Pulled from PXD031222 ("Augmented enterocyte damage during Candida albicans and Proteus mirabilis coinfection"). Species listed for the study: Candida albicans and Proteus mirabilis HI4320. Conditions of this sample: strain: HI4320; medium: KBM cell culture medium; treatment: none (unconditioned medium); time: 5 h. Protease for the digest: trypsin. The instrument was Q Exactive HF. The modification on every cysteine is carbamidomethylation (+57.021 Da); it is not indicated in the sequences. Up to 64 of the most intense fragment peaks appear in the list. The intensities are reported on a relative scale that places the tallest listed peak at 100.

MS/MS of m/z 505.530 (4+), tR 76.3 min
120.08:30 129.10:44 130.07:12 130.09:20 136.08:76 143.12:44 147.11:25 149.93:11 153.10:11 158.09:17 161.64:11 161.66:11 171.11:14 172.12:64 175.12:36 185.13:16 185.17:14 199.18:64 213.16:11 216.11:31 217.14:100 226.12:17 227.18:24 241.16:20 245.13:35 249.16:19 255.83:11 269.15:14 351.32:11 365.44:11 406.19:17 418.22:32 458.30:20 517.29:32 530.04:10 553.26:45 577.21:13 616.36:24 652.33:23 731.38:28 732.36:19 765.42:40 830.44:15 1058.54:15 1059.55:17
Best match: IIAVGQHNKPMVDVVGWR
Posterior probability: 90%
Alternative assignments: n/a
Modified residues: none | Molecular formula: C91H147N27O23S | Monoisotopic mass: 2018.0884 Da | Intensity explained: 26% | Bond coverage: 8 of 17 | From protein: Tail-specific protease (C-terminal-processing peptidase) (prc, B4ETI8) | Protein positions: 287-304 | Species: Proteus mirabilis | Observed mass: 2018.091 Da | Stretches of unproven order: A3-K9, P10-M11, G16-W17
Assigned peaks: 199.18 [a(2)] | 175.12 [y(1)] | 517.29 [y(4)] | 418.22 [y(3)] | 731.38 [y(6)] | 616.36 [y(5)] | 227.18 [b(2)] | 1059.55 [y(9) isotope] | 158.09 [y(1)-NH3] | 1058.54 [y(9)] | 830.44 [y(7)]